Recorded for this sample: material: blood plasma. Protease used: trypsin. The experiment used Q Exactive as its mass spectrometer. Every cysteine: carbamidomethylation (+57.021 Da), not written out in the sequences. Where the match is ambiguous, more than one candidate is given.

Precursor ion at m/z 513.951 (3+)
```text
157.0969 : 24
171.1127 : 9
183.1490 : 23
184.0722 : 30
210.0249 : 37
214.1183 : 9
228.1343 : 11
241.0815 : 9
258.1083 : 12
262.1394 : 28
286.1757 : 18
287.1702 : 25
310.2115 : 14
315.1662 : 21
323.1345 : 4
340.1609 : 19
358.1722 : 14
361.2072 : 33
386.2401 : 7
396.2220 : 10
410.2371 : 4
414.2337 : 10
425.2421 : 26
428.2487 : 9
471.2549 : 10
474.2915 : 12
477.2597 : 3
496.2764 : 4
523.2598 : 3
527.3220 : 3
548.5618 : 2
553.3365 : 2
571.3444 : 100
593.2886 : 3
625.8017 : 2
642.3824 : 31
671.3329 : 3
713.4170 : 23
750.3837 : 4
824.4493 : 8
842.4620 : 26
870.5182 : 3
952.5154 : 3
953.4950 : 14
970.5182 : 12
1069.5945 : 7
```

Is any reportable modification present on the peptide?
Modified: yes (carbamylation on the N-terminus).

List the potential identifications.
[+43.0058]-IGSGLVQEAAPLVDK
ID confidence: probable, 85%
Other possibilities: something unlisted (unlikely, 15%)

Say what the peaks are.
262.1394 is y2+, 361.2072 is y3+, 474.2915 is y4+, 571.3444 is y5+, 286.1757 is y5++, 642.3824 is y6+, 713.4170 is y7+, 842.4620 is y8+, 970.5182 is y9+, 1069.5945 is y10+, 157.0969 is b1+, 214.1183 is b2+, 358.1722 is b4+, 471.2549 is b5+, 553.3365 is y5-H2O+, 824.4493 is y8-H2O+, 952.5154 is y9-H2O+, 953.4950 is y9-NH3+, 340.1609 is b4-H2O+, 171.1127 is int(GL), 228.1343 is int(VQ), 258.1083 is int(QE), 310.2115 is int(PLV), 315.1662 is int(GSGL), 425.2421 is int(PLVD)

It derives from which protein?
Apolipoprotein A-II (LOC106605687, A0A1S3RYP1), residues 131 to 145; number of other genes with the same peptide: 1.

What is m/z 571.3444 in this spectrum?
m/z 571.3444 = y5+; the last 5 residues (PLVDK), charge 1+.